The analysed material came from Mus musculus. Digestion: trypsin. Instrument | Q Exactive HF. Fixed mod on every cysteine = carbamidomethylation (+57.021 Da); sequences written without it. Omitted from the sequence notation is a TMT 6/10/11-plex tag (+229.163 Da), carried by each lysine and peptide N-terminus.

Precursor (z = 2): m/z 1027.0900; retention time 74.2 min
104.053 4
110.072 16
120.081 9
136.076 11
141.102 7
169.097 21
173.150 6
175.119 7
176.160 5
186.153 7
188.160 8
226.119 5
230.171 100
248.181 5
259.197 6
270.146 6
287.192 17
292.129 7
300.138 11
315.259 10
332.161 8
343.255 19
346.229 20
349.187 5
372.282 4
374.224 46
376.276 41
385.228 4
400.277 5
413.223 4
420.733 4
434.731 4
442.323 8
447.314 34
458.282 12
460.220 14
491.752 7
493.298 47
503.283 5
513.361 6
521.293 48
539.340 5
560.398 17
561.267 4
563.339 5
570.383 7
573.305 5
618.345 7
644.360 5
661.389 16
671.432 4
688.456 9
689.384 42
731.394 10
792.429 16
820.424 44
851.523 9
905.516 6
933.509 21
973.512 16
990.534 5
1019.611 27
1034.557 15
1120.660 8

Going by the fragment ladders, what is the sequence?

Precursor: m/z 1027.0900; charge: 2+; neutral mass: 2052.165 Da.

The y series goes from the C-terminus, and its starting value is water plus a proton (19.018):
y1 376.276: +357.258 = K(+229.16)
y2 447.314: +71.038 = A
y3 560.398: +113.084 = L/I
y4 688.456: +128.058 = Q
y5 851.523: +163.067 = Y
y7 1019.611: +168.088 = possibly A + P (order not shown)
y8 1120.660: +101.049 = T
Last y ion to MH+: 932.51 = residues not identified by this step

b series, read from the N-terminus, starting from a proton (1.007):
b1 287.192: +286.185 = G with the terminal +229.16
b2 374.224: +87.032 = S
b3 521.293: +147.069 = F
b4 618.345: +97.052 = P
b5 689.384: +71.039 = A
b6 820.424: +131.040 = M
b7 933.509: +113.085 = L/I
b8 1034.557: +101.048 = T

Result: GSFPAMLT[168.088 Da]YQLAK, incomplete where a mass is shown. Read L as L or I.

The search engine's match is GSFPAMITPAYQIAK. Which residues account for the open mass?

- PA: calculated 168.090, observed 168.088
Peptide mass: 2052.148 Da (calculated).

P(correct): 0.99
Fragment ions: [(230.171, "intact tag"), (521.293, "b3"), (493.298, "a3"), (374.224, "b2"), (820.424, "b6"), (689.384, "b5"), (376.276, "y1"), (447.314, "y2"), (1019.611, "y7"), (169.097, "int. PA"), (933.509, "b7"), (346.229, "a2"), (560.398, "y3"), (287.192, "b1"), (792.429, "a6"), (661.389, "a5"), (1034.557, "b8"), (460.220, "int. PAYQ"), (300.138, "int. PAM"), (136.076, "immonium Y"), (688.456, "y4"), (120.081, "immonium F"), (851.523, "y5"), (1120.660, "y8"), (332.161, "int. SFP"), (141.102, "int. PA-CO"), (618.345, "b4"), (292.129, "int. YQ"), (259.197, "a1"), (905.516, "a7"), (270.146, "int. TPA"), (503.283, "b3-H2O"), (573.305, "int. PAYQI"), (413.223, "int. PAMI"), (671.432, "y4-NH3"), (104.053, "immonium M")]